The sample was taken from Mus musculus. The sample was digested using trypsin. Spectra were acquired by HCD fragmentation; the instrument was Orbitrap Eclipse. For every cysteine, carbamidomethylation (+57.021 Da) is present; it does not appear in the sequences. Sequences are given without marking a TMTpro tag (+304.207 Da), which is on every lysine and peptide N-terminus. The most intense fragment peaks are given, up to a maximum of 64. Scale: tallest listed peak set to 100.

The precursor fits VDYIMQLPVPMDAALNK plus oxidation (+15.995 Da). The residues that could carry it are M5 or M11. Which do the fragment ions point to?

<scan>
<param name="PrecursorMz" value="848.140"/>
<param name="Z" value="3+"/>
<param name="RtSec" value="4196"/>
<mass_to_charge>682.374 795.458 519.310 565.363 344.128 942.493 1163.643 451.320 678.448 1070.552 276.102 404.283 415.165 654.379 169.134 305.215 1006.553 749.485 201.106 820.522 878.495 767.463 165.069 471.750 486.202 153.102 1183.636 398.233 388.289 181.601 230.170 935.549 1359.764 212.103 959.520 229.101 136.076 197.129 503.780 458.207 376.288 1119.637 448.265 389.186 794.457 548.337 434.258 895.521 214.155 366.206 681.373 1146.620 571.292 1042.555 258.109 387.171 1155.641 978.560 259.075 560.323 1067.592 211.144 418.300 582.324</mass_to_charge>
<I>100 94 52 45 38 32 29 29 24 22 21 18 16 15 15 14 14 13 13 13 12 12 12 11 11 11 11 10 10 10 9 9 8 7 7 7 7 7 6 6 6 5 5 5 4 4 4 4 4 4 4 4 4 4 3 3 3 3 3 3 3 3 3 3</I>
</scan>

M5 is the modified position, so the peptide reads VDYIM(+15.99)QLPVPMDAALNK. b5 at 942.493, b6 at 1070.552 and y8 at 1163.643: consistent with M5, not with M11.

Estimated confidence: 0.99
Interpreted peaks: 451.320 [y1]; 565.363 [y2]; 678.448 [y3]; 749.485 [y4]; 820.522 [y5]; 935.549 [y6]; 1163.643 [y8]; 582.324 [y8(2+)]; 1359.764 [y10]; 404.283 [b1]; 519.310 [b2]; 682.374 [b3]; 795.458 [b4]; 942.493 [b5]; 1070.552 [b6]; 1183.636 [b7]; 548.337 [y2-NH3]; 1146.620 [y8-NH3]; 878.495 [b5-CH4SO]; 1006.553 [b6-CH4SO]; 1119.637 [b7-CH4SO]; 376.288 [a1]; 654.379 [a3]; 767.463 [a4]; 1042.555 [a6]; 1155.641 [a7]; 169.134 [int PV-CO]; 197.129 [int PV]; 201.106 [int PM-CO]; 211.144 [int LP]; 229.101 [int PM]; 258.109 [int DAA]; 276.102 [int M(+15.99)Q]; 344.128 [int PMD]; 389.186 [int IM(+15.99)Q]; 415.165 [int PMDA]; 486.202 [int PMDAA]; 136.076 [Y immonium]; 305.215 [intact tag]